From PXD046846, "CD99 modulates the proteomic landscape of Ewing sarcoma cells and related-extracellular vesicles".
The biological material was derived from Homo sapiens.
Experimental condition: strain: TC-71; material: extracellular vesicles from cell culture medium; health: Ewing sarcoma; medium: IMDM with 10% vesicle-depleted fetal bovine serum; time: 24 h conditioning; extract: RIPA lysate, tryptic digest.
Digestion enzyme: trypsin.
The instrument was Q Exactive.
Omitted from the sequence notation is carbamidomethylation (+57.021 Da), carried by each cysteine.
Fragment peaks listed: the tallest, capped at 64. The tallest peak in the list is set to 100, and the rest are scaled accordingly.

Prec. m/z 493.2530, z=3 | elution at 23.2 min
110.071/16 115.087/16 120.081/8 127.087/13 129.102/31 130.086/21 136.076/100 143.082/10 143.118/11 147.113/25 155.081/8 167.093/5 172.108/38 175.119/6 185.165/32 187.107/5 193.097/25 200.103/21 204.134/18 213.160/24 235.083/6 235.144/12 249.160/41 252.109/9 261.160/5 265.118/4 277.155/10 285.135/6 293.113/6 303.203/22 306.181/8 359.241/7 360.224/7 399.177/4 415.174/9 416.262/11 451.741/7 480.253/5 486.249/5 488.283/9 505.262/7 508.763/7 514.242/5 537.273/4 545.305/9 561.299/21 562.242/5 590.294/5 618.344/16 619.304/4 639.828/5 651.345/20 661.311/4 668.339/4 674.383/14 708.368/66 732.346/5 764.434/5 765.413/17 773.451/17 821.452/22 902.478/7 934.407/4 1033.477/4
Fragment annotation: no assignments
First choice: unassigned
Measured neutral mass: 1476.737 Da